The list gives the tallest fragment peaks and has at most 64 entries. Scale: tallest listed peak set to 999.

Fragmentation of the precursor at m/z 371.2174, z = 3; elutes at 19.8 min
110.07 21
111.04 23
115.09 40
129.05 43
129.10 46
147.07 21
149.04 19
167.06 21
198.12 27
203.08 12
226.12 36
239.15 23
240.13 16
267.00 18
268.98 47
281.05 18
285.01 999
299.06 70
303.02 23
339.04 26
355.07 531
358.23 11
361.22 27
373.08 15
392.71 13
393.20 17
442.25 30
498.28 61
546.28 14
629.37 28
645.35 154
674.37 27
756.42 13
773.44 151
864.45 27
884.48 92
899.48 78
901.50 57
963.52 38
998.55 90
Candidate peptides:
1) IPQKFHRSV, 99%
Mass error: +0.5 ppm
Matched intensity: 23%
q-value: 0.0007
Protein: Vigilin (HDLBP, Q00341)
Location: 880-888
Order not shown by the fragments: R7-V9
Peak annotations:
110.07  H immonium
361.22  y3
442.25  y7-H2O++
498.28  y4
645.35  y5
756.42  y6-NH3
773.44  y6
884.48  y7-NH3
901.50  y7
998.55  y8

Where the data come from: The sample is from Homo sapiens. Proteogenomic study of the MHC class I immunopeptidome of primary non-small cell lung cancer tumors, using sample-specific RNA-seq databases to identify MHC I-associated peptides and classify them as mutated or unmutated tumor antigens. All runs are tumor samples from individual patients, some injected twice, with no treatment or control groups. Sample conditions: material: lung tumor tissue; clinical group: non-small cell lung carcinoma; extract: MHC class I immunoprecipitation (W6/32), eluted peptides. No protease was added before measurement. Which instrument? orbitrap.